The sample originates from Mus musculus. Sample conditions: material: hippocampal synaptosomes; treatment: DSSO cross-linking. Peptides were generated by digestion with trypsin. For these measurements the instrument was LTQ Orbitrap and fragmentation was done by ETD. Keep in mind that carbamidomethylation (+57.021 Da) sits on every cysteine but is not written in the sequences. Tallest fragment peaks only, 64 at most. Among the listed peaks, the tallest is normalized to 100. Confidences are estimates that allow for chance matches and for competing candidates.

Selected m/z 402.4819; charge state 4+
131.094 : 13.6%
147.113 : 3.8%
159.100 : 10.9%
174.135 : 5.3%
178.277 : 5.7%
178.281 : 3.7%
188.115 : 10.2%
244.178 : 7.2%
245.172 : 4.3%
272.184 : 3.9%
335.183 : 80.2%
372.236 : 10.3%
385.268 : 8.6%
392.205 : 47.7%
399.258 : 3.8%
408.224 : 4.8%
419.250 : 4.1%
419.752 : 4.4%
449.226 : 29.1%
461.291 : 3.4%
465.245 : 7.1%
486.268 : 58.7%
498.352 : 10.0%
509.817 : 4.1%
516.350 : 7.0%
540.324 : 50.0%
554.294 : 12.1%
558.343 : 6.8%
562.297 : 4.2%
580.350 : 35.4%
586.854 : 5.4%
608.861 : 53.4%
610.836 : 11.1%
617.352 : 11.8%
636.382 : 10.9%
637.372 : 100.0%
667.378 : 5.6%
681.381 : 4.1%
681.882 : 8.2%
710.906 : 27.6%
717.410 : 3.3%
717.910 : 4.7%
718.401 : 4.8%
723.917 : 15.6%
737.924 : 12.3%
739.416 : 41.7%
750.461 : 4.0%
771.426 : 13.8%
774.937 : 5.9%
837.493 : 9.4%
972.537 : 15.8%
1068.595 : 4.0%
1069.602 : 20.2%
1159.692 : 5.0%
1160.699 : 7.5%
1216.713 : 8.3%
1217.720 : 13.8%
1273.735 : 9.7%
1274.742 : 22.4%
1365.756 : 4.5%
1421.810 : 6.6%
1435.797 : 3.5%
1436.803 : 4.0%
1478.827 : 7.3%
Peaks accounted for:
- 637.372: c(13) 2+
- 335.183: z(3)
- 608.861: c(12) 2+
- 540.324: c(5)
- 392.205: z(4)
- 739.416: c(15) 2+
- 580.350: c(11) 2+
- 449.226: z(5)
- 710.906: c(14) 2+
- 1069.602: z(11)+H
- 771.426: z(8)
- 131.094: z(1)
- 188.115: z(2)
- 1273.735: c(13)
- 837.493: c(8)
- 1216.713: c(12)
- 465.245: y(5)
- 174.135: c(1)
- 1159.692: c(11)
- 408.224: y(4)
- 419.752: c(8) 2+ isotope
- 245.172: c(2)
- 562.297: y(6)
- 419.250: c(8) 2+
- 1068.595: z(11)
- 1436.803: z(15)+H isotope
- 750.461: c(7)
- 147.113: y(1)
- 1435.797: z(15)+H
Possible peptides:
- RATPPIPSKPPGGFGK, high
Elemental formula: C74H119N21O19 | Calculated mass: 1605.8991 Da | Explained intensity: 64% | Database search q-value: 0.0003 | Source protein: SH3 and PX domain-containing protein 2A (Sh3pxd2a, O89032) | Organism: Mus musculus | Precursor neutral mass: 1605.898 Da